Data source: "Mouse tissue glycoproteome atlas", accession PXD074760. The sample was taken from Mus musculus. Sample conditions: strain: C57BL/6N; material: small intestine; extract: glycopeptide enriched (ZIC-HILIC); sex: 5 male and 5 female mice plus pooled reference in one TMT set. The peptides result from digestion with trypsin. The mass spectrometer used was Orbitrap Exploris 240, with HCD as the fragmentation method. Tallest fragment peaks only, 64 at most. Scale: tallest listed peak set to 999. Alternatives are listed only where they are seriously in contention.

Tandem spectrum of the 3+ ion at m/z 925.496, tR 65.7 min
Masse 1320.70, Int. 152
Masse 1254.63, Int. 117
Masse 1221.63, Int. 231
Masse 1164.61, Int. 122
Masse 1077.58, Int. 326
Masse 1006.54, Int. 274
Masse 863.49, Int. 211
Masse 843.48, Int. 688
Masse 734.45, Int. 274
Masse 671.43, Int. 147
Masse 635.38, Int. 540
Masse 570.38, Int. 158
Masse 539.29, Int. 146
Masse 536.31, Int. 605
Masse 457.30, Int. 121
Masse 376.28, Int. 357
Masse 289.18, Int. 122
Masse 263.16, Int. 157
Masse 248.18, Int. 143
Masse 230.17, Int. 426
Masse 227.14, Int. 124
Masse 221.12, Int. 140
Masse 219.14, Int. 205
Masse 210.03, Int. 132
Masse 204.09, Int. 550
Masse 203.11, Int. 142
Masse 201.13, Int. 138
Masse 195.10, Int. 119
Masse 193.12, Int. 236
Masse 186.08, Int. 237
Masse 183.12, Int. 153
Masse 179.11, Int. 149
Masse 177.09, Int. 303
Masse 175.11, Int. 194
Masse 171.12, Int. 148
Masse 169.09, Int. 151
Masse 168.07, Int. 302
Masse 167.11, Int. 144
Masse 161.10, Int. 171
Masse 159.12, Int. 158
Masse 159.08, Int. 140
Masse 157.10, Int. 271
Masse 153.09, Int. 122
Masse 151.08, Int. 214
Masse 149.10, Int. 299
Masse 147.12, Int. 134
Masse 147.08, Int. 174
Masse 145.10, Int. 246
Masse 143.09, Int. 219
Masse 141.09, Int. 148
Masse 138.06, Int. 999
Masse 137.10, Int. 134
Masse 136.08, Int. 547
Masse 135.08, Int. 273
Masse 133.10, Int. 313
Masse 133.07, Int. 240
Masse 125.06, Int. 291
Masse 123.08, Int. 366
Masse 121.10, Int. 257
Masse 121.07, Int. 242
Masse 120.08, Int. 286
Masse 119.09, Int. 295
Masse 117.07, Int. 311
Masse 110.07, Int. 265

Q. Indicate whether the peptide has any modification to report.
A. Yes - a TMT 6/10/11-plex tag on the N-terminus, carbamidomethylation on C20 and a TMT 6/10/11-plex tag on K21.

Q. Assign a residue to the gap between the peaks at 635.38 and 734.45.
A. Difference 99.07, in line with valine (V) (residue mass 99.07).

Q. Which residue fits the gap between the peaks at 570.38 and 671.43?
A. The gap equals 101.05 and corresponds to threonine (T), which has a residue mass of 101.05.

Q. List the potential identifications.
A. (+229.16)-VQITGDYASGVTVEDFEVVC(+57.02)K(+229.16)
Est. probability: 99%
Also possible: none

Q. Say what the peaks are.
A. 120.08 imm(F) | 136.08 imm(Y) | 230.17 whole tag | 376.28 y1 | 457.30 b2 | 536.31 y2 | 570.38 b3 | 635.38 y3 | 671.43 b4 | 734.45 y4 | 843.48 b6 | 863.49 y5 | 1006.54 b7 | 1077.58 b8 | 1164.61 b9 | 1221.63 b10 | 1254.63 y8 | 1320.70 b11

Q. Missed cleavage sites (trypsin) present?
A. Missed cleavages: none.